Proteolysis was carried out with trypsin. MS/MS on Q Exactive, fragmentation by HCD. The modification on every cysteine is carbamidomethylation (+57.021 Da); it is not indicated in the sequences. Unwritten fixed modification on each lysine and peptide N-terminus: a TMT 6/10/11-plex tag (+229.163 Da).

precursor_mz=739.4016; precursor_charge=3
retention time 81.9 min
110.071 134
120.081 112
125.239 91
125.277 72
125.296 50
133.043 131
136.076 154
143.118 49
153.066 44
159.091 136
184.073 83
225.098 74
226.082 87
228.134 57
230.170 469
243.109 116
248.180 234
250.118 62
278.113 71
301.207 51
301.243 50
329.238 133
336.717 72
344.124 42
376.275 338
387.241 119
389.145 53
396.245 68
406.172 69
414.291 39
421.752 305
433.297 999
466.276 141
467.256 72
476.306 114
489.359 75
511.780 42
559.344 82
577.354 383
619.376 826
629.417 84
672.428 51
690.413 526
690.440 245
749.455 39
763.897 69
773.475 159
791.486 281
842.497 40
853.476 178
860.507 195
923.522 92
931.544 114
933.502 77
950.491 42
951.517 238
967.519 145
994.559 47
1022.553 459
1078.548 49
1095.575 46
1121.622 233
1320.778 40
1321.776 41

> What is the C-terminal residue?
Lysine, i.e. K.

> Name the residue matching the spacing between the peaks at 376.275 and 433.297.
A difference of 57.022 is observed; it matches glycine (G), residue mass 57.021.

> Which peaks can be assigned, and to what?
y2 (433.297) | y3 (619.376) | y4 (690.413) | whole tag (230.170) | b7 (1022.553) | b3 (577.354) | y1 (376.275) | b5 (791.486) | b4 (690.440) | b6 (951.517) | b8 (1121.622) | y5 (853.476) | b5-H2O (773.475) | Imm-Y (136.076) | y6 (967.519) | Imm-W (159.091) | b1 (329.238) | Imm-C(cam) (133.043) | internal-QN (243.109) | b2 (476.306) | Imm-F (120.081) | a6 (923.522) | b3-H2O (559.344) | b6-H2O (933.502) | internal-NY (278.113) | internal-QNY (406.172) | internal-NY-CO (250.118) | internal-VQ (228.134) | b4-H2O (672.428) | a1 (301.243) | y7-NH3 (1078.548) | a7 (994.559) | y7 (1095.575) | y6-NH3 (950.491)

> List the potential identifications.
VFTLTCAVQNYAWGK
Confidence in the match: 0.99

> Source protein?
Mannose-6-phosphate isomerase (A0A8C4ZX03), residues 6 to 20.

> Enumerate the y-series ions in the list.
y1, y2, y3, y4, y5, y6 and y7.

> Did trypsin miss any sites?
There are none.

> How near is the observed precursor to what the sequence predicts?
The m/z calculates to 739.4028, so the error is -1.6 ppm.